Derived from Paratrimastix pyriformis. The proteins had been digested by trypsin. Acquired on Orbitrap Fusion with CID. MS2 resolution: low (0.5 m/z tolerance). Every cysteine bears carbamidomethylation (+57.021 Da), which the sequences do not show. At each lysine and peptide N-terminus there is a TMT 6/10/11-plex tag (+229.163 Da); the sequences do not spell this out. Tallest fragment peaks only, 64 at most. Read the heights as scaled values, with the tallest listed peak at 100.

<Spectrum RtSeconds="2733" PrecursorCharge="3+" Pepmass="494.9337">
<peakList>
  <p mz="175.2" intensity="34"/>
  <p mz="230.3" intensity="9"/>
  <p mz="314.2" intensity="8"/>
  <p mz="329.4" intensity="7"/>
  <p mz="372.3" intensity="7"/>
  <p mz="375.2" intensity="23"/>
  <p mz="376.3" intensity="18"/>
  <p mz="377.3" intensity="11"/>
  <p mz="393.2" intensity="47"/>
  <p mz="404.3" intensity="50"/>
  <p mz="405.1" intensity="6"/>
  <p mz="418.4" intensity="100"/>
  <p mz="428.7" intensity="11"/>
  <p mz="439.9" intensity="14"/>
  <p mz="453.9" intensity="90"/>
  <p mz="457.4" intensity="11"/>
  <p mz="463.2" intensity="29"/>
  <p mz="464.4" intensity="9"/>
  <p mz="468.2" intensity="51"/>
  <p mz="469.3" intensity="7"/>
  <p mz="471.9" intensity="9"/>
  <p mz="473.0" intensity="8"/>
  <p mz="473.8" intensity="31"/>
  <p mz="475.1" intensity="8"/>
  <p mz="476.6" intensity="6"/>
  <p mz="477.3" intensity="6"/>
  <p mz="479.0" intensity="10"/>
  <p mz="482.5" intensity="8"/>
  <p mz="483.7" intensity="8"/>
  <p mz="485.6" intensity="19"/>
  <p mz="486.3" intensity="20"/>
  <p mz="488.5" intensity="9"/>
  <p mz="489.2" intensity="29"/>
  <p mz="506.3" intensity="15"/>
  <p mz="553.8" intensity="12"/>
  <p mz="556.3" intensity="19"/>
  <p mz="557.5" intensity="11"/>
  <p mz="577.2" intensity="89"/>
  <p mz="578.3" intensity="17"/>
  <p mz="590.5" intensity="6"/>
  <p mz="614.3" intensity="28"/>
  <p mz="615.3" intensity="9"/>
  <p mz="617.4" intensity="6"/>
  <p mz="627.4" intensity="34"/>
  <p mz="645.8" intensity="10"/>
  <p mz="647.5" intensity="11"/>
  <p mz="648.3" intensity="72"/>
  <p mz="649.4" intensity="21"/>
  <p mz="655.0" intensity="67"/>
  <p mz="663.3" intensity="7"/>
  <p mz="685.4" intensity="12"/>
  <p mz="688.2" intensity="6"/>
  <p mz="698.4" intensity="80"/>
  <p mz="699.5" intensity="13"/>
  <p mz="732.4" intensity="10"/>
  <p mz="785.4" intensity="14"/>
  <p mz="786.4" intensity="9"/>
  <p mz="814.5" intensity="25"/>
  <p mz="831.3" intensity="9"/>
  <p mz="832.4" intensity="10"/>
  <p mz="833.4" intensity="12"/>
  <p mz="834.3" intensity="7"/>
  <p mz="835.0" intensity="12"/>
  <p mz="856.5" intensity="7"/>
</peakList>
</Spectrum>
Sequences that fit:
1) VQVAAHAAESDR: near certain, 99%
Mods: only the fixed ones
Calculated monoisotopic mass: 1481.7789 Da
Error: +0.2 ppm
Matched intensity: 57%
Protein match: Lebercilin domain-containing protein (PAPYR_10270, A0ABQ8UAK1)
Protein's organism: Paratrimastix pyriformis
Residues whose order the peaks leave open: S10-D11
Assignments:
418.4  b6++
453.9  b7++
577.2  y5
698.4  b5
648.3  y6
655.0  b11++
393.2  y7++
627.4  b4
175.2  y1
649.4  y6 isotope
556.3  b3
578.3  y5 isotope
506.3  y4
785.4  y7
699.5  b5 isotope
553.8  b9++
457.4  b2
428.7  y8++
645.8  b11-H2O++
786.4  y7 isotope
856.5  y8
329.4  b1